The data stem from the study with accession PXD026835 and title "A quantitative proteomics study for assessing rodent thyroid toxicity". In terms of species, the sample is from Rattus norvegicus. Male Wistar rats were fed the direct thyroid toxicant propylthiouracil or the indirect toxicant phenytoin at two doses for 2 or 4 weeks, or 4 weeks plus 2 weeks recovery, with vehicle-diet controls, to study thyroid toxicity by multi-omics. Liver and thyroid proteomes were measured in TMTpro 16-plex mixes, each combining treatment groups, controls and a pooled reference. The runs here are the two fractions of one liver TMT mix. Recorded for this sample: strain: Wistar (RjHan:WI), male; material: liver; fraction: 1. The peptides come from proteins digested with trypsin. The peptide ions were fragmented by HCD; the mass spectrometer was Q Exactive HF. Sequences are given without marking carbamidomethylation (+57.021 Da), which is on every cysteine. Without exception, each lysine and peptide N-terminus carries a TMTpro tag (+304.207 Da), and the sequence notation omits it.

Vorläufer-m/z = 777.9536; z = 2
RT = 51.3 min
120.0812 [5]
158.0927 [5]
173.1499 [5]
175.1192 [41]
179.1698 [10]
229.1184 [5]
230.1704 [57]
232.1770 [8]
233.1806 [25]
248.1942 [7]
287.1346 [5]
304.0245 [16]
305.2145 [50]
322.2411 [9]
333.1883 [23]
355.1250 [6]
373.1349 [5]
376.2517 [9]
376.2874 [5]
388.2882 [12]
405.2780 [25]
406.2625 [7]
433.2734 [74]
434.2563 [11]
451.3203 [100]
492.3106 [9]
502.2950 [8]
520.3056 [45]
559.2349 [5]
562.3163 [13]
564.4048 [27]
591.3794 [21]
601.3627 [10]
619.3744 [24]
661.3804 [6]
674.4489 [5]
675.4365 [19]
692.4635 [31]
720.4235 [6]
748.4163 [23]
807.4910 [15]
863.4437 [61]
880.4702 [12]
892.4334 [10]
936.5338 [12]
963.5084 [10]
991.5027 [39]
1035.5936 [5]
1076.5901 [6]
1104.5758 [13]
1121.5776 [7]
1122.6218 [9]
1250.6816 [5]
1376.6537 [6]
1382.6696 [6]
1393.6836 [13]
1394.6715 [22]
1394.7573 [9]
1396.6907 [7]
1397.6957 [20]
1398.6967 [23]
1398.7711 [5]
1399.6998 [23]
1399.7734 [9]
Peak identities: 451.3203: y1, 564.4048: y2, 692.4635: y3, 807.4910: y4, 936.5338: y5, 1035.5936: y6, 433.2734: b1, 520.3056: b2, 619.3744: b3, 748.4163: b4, 863.4437: b5, 991.5027: b6, 674.4489: y3-H2O, 675.4365: y3-NH3, 502.2950: b2-H2O, 601.3627: b3-H2O, 405.2780: a1, 492.3106: a2, 591.3794: a3, 720.4235: a4, 963.5084: a6, 229.1184: internal VE, 355.1250: internal EDQ-H2O, 373.1349: internal EDQ, 305.2145: cleaved tag
Peptide: QSVEDQIK
Assignment confidence: 0.99
Molecular formula: C55[13C]14H117N13[15N]4O22
Calculated mass: 1553.8910 Da
Share of listed intensity explained: 57%
Backbone bonds with an ion: 7 of 7
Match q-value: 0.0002
From protein: Cytochrome P450 2B3 (Cyp2b3, P13107)
Protein positions: 140-147
Neutral mass: 1553.893 Da
Order not shown by the fragments: none